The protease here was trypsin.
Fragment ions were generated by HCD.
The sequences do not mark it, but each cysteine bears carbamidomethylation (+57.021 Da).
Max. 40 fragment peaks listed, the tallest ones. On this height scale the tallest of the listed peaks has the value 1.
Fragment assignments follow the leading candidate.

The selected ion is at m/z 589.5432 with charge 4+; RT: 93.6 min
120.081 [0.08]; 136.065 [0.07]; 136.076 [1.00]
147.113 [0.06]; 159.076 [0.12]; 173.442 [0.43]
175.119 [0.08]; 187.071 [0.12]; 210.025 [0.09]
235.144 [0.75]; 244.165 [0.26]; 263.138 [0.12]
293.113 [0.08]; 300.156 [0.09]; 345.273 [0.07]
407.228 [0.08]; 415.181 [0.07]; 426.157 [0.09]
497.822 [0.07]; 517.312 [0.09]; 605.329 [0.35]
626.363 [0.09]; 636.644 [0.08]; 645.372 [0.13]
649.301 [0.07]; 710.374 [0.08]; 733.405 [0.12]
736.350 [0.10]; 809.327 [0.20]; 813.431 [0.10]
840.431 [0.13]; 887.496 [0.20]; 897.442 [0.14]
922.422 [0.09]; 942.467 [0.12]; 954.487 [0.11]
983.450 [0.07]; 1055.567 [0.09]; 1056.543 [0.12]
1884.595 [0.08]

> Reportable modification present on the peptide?
Nope.

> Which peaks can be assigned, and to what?
147.113 y1+, 244.165 y2+, 407.228 y3+, 605.329 y5+, 813.431 y7+, 942.467 y8+, 1055.567 y9+, 710.374 y12++, 897.442 y15++, 263.138 b2+, 235.144 a2+, 159.076 int. DA-CO, 187.071 int. DA, 300.156 int. DAI, 415.181 int. DAID, 426.157 int. CHQ, 136.076 Y immonium

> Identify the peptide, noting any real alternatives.
YVDAIDVCHQVLEAHPTYPK
Confidence: 99%
Runners-up: n/a

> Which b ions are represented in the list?
b2.

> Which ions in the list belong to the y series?
y1, y2, y3, y5, y7, y8, y9, y12 and y15.